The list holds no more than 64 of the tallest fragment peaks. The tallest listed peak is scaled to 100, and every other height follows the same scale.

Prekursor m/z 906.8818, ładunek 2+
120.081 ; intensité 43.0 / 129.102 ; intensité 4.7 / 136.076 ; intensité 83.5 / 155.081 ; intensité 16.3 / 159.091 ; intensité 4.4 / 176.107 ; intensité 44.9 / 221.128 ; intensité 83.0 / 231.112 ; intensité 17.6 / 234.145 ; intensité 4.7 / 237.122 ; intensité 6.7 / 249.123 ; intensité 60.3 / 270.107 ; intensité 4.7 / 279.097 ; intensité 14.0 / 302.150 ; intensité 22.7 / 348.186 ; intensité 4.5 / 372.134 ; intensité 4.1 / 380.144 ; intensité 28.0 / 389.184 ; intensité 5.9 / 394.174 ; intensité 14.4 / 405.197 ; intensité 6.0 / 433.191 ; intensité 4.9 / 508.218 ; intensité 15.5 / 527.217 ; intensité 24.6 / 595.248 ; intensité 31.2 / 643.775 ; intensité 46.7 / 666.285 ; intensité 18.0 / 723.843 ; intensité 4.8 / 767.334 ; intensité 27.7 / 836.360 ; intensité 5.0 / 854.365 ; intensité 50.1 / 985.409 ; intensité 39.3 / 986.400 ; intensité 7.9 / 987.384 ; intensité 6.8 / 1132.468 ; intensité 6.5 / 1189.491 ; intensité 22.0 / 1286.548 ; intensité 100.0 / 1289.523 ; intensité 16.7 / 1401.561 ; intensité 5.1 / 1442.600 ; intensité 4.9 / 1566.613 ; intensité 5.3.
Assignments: 234.15 (y2 +SK); 348.19 (y3 +N); 508.22 (y4 +C(+57.02)); 595.25 (y5 +S); 666.29 (y6 +A); 767.33 (y7 +T); 854.37 (y8 +S); 985.41 (y9 +M); 1132.47 (y10 +F); 1189.49 (y11 +G); 1286.55 (y12 +P); 643.78 (y12^2); 1401.56 (y13 +D); 249.12 (b2 +FT); 527.22 (b4 +YD); 129.10 (y1-H2O); 836.36 (y8-H2O); 231.11 (b2-H2O); 394.17 (b3-H2O); 221.13 (a2); 155.08 (internal-PG); 270.11 (internal-DPG); 279.10 (internal-YD); 302.15 (internal-PGF); 380.14 (internal-TYD); 433.19 (internal-PGFM); 120.08 (imm F); 136.08 (imm Y)
Candidates, best first: {"FTYDPGFMSTASC(+57.02)NSK": 0.99}
Mods: carbamidomethylation on C13 | Cleavages seen: 13 of 15 | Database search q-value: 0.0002 | Neutral mass: 1811.749 Da

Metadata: Enzyme: trypsin. Instrument: Q Exactive HF; fragmentation: HCD.